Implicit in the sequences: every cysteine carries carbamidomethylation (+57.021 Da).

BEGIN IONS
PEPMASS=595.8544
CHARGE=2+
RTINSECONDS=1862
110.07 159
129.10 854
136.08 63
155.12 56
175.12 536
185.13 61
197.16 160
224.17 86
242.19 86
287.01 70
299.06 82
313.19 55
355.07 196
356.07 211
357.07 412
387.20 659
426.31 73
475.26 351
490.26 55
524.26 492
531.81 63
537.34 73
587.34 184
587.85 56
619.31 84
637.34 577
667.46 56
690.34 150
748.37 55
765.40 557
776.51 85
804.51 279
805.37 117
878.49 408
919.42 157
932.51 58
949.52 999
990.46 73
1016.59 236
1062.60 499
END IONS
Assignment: KLALQLHPDR
Estimated probability: 99%
Modifications: none; Explained intensity: 69%; Protein: DnaJ homolog subfamily B member 11 (DNAJB11, Q9UBS4); Position in protein: 47-56; Order not shown by the fragments: P8-D9
Interpreted peaks: 949.52 [y8], 387.20 [y3], 637.34 [y5], 765.40 [y6], 175.12 [y1], 1062.60 [y9], 524.26 [y4], 878.49 [y7], 475.26 [y8++], 804.51 [b7], 1016.59 [b9], 587.34 [p-NH3++], 110.07 [imm. H], 224.17 [b2-H2O], 242.19 [b2], 776.51 [a7], 426.31 [b4], 537.34 [b5-NH3], 531.81 [y9++], 185.13 [internal-LA], 313.19 [internal-ALQ], 748.37 [y6-NH3]

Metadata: In terms of species, the sample is from Homo sapiens. Protein cleavage by trypsin. The data were collected using HCD fragmentation.